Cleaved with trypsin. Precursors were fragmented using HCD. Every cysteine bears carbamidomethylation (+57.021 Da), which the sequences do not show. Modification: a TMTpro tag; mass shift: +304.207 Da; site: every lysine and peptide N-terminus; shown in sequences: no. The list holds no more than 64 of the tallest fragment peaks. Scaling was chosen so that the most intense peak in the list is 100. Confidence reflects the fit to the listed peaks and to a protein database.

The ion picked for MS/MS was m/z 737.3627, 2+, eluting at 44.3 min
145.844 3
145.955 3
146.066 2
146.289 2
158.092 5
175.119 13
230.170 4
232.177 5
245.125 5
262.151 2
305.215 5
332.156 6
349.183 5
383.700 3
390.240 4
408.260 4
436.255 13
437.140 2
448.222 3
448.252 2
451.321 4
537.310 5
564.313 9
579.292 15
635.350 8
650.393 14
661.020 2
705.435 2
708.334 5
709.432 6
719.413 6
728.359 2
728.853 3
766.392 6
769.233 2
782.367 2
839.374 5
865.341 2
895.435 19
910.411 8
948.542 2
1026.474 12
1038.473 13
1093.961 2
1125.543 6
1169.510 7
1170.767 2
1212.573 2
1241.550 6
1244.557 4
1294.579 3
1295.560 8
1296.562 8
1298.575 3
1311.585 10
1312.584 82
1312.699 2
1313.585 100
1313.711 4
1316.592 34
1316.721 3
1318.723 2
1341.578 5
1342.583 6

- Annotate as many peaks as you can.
  y1 +R (175.119), y2 +S (262.151), y3 +S (349.183), y4 +V (448.252), y5 +M (579.292), y6 +E (708.334), y7 +M (839.374), y8 +A (910.411), y9 +Q (1038.473), b1 +M (436.255), b2 +Q (564.313), b3 +A (635.350), b4 +M (766.392), b5 +E (895.435), b6 +M (1026.474), b7 +V (1125.543), b8 +S (1212.573), y1-NH3 (158.092), y2-NH3 (245.125), y3-NH3 (332.156), a1 (408.260), precursor-H2O^2+ (728.359), precursor-NH3^2+ (728.853), intact tag (305.215)

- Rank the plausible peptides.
  - MQAMEMVSSR - secure

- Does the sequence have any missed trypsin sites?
  No missed sites.

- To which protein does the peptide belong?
  [F-actin]-monooxygenase MICAL3 (Mical3, Q8CJ19), residues 1616 to 1625.

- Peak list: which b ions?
  b1, b2, b3, b4, b5, b6, b7 and b8.